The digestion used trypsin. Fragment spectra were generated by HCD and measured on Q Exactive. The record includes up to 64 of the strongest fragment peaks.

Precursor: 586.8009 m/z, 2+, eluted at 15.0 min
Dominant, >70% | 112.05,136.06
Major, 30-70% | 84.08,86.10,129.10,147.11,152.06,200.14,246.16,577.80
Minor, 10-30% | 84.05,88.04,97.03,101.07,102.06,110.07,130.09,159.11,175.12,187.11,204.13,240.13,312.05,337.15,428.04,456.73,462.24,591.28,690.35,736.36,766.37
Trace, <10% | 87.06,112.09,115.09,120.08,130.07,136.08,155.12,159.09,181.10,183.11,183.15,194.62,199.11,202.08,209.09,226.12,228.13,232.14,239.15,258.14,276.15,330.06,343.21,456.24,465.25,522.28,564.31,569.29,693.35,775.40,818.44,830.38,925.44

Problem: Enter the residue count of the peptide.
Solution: 9 residues in total.

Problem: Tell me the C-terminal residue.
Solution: Lysine (K)

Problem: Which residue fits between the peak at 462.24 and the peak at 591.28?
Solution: The interval measures 129.04 and matches glutamate (E), residue mass 129.04.

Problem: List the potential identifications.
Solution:
#1 EPQKVEWEK | 99%

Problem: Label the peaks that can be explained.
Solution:
84.05,imm E-H2O
84.08,imm K-NH3
101.07,imm Q
102.06,a1
129.10,y1-H2O
130.09,y1-NH3
147.11,y1
159.09,imm W
199.11,a2
209.09,b2-H2O
258.14,y2-H2O
276.15,y2
337.15,b3-H2O
462.24,y3
465.25,b4-H2O
522.28,y8++
564.31,b5-H2O
577.80,precursor-H2O++
591.28,y4
690.35,y5
693.35,b6-H2O
818.44,y6

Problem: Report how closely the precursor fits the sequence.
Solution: theoretical_mz=586.8009; error=-0.1 ppm.

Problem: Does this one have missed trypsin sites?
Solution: 1 left uncut: after K4.

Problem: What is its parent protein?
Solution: Alanine dehydrogenase (CCNA_03689, A0A0H3CC84), residues 76 to 84.